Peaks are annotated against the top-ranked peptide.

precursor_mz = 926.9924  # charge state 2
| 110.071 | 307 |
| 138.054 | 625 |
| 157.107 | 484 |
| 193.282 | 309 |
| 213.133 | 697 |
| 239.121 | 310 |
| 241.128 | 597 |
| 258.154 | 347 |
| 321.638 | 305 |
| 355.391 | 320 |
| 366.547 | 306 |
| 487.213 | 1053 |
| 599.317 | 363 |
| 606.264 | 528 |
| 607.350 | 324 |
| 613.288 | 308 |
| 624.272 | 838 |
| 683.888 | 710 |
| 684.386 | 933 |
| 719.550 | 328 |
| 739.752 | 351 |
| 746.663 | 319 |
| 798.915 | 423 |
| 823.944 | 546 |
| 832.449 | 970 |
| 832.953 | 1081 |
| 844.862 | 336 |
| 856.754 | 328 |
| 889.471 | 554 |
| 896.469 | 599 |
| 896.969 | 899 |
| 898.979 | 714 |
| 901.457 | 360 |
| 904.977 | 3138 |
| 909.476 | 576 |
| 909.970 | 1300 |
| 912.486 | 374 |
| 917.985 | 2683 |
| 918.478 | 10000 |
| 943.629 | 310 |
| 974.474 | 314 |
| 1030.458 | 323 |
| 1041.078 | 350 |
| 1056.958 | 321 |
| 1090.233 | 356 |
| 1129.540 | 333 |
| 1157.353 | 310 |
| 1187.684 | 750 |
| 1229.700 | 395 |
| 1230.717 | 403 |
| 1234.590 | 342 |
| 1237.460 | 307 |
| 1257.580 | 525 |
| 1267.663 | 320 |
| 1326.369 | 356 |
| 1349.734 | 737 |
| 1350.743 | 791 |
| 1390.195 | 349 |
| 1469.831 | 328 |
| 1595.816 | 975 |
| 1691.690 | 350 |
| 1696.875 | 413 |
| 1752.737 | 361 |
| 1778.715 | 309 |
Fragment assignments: y5 (487.213), y6 +H (624.272), y9 +YSR (1030.458), y10 +V (1129.540), y11 +Q (1257.580), y14 +PKI (1595.816), y15 +T (1696.875), b2 +RT (258.154), b10 (1229.700), b11^2 +H (683.888), b14^2 +PAE (832.449), b15^2 +N (889.471), y6-18 (606.264), b2-17 (241.128), b11-17 (1349.734), b14-17^2 (823.944), p-18^2 (917.985), p-17^2 (918.478), immonium H (110.071), b11^2+i (684.386), b14^2+i (832.953), b11-17+i (1350.743)
Putative peptide: RTPKIQVYSRHPAENG [near certain]
Calculated monoisotopic mass: 1851.9704 Da
Precursor mass error: -0.1 ppm
Matched intensity: 56%
Bond coverage: 9 of 15
Taxon: Homo sapiens
Order taken from the database: P3-I5, Y8-R10, P12-E14

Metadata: Species of origin: Homo sapiens. Experimental condition: material: tumor tissue; clinical group: clear cell renal cell carcinoma; extract: HLA class II peptides (Tü39 and L243 immunoprecipitation). Prep note: protease digestion skipped. The mass spectrometer used was LTQ Orbitrap, with HCD as the fragmentation method.